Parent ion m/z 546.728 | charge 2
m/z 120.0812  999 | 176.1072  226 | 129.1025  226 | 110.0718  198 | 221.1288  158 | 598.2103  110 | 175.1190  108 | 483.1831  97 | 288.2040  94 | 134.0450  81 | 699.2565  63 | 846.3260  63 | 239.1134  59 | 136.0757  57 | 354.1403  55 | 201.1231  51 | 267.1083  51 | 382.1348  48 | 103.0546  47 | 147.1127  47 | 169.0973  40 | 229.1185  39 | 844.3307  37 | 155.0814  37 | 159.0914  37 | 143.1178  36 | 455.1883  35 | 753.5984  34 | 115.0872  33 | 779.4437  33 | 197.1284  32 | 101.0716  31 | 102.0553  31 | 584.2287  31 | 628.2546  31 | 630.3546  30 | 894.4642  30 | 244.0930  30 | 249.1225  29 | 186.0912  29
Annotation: {"134.0450": "y1", "628.2546": "y5", "844.3307": "y7", "249.1225": "b2", "846.3260": "b7", "229.1185": "y2-H2O", "221.1288": "a2", "239.1134": "int TH", "267.1083": "int HE", "354.1403": "int DTH", "382.1348": "int HED", "455.1883": "int TDTH", "483.1831": "int DTHE", "102.0553": "immonium E", "110.0718": "immonium H", "120.0812": "immonium F"}
Plausible peptides:
1) FTDTHEDLD	0.55
2) other	0.45

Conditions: Source organism: Macrostomum lignano. The sample: strain: DV1. Enzyme used for proteolysis: trypsin. Measured on Q Exactive (HCD).